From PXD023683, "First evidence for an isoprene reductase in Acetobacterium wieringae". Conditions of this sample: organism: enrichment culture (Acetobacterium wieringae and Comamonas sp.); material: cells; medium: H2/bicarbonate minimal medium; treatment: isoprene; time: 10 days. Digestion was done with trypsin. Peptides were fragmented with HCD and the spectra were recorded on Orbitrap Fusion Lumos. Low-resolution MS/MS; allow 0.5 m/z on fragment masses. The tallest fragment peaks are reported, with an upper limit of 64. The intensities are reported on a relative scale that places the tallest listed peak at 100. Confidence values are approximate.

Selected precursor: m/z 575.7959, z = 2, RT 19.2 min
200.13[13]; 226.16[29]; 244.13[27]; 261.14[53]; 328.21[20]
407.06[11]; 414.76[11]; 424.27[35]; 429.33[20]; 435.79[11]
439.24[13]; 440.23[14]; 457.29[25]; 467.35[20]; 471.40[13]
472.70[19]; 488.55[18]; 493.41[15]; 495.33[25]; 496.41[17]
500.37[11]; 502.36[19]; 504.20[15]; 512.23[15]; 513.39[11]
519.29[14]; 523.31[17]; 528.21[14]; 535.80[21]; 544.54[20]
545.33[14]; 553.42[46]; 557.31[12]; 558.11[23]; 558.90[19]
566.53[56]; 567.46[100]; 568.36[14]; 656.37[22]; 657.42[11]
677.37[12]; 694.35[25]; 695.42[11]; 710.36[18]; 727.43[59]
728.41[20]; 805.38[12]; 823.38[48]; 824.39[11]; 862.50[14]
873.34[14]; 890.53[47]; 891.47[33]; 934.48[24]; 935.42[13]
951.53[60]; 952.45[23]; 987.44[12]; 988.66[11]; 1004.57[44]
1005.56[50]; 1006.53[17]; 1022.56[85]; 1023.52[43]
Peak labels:
y9: 1022.56
y8: 951.53
b7: 727.43
y2: 261.14
y9-NH3: 1005.56
y7: 823.38
b8: 890.53
b9: 1004.57
y9 isotope: 1023.52
y3: 424.27
b8 isotope: 891.47
y2-NH3: 244.13
y6: 694.35
y4: 495.33
b4: 457.29
y8-NH3: 934.48
y8 isotope: 952.45
b6: 656.37
b3: 328.21
a4: 429.33
b7 isotope: 728.41
b7-NH3: 710.36
y9-NH3 isotope: 1006.53
b4-NH3: 440.23
a8: 862.50
b4-H2O: 439.24
b2: 200.13
y8-NH3 isotope: 935.42
y6-NH3: 677.37
y6 isotope: 695.42
b6 isotope: 657.42
y7 isotope: 824.39
Best match: KAQEQAAYNK
Confidence: 99%
Formula: C49H79N15O17
Matched intensity: 59%
Bond coverage: 8 of 9
Measured neutral mass: 1149.577 Da
Residues the ladder does not order: Q5-A6